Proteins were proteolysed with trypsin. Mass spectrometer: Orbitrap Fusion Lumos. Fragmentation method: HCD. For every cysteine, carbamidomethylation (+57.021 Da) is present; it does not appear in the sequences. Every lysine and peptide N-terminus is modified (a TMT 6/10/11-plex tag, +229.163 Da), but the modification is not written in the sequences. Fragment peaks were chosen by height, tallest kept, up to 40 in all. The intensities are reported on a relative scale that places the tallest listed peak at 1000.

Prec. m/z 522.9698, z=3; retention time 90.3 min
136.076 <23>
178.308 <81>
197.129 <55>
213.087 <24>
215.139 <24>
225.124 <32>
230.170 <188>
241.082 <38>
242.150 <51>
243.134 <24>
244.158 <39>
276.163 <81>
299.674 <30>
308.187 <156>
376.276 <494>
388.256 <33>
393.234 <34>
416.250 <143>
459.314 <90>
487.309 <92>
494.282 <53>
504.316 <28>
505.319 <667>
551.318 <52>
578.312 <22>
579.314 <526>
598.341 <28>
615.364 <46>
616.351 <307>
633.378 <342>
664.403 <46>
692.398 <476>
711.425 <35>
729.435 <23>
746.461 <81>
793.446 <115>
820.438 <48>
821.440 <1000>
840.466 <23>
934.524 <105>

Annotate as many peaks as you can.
[(376.276, "y1 +K"), (505.319, "y2 +E"), (633.378, "y3 +Q"), (746.461, "y4 +L"), (416.250, "b1 +W"), (579.314, "b2 +Y"), (692.398, "b3 +L"), (821.440, "b4 +E"), (934.524, "b5 +L"), (487.309, "y2-H2O"), (244.158, "y2-H2O^2"), (615.364, "y3-H2O"), (616.351, "y3-NH3"), (308.187, "y3-H2O^2"), (729.435, "y4-NH3"), (388.256, "a1"), (551.318, "a2"), (664.403, "a3"), (793.446, "a4"), (215.139, "int. LE-CO"), (225.124, "int. LE-H2O"), (242.150, "int. LQ"), (243.134, "int. LE"), (136.076, "immonium Y"), (230.170, "tag ion")]

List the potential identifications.
WYLELQEK
Confidence: very strong, 99%